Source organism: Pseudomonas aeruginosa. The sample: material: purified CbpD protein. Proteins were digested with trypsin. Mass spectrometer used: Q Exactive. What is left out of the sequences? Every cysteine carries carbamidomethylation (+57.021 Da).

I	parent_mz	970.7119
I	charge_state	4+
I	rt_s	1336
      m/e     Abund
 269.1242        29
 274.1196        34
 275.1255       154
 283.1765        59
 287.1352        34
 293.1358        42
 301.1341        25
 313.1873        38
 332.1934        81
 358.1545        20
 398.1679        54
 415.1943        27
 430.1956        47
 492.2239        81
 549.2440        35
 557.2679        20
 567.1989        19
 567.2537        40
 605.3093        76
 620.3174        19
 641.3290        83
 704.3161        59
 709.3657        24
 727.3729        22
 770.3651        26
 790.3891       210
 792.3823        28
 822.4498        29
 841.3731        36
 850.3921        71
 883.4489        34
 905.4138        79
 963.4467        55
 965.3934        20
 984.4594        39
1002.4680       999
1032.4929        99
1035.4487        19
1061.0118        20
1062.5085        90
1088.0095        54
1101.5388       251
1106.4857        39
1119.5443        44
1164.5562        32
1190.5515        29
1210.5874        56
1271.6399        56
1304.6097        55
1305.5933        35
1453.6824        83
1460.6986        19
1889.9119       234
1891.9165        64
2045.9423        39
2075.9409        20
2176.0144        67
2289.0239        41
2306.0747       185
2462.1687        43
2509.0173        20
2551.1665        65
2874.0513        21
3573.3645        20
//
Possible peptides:
1) AVAAGGTQALYDWNGVNQGNANGNHQAVVPDGQLCGAGK (prob. 0.90)
Modifications: only the fixed ones | Backbone bonds with an ion: 13 of 38 | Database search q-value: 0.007 | From protein: Chitin-binding protein CbpD (cbpD, Q9I589) | Protein positions: 55-93 | Termini: one end was not made by the enzyme
Assigned peaks: 1002.47 = y10, 1101.54 = y11, 790.39 = y8, 2306.07 = y23, 1032.49 = y21++, 332.19 = y4, 492.22 = y5, 905.41 = y9, 605.31 = y6, 1271.64 = y13, 398.17 = PDGQ internal, 1088.01 = y22-NH3++, 2462.17 = y25, 2289.02 = y23-NH3, 984.46 = y10-H2O, 2045.94 = y21-H2O, 313.19 = b4, 287.14 = GTQ internal, 822.45 = b10-H2O, 269.12 = GTQ-H2O internal, 709.37 = b9-H2O, 727.37 = b9, 358.15 = WNG internal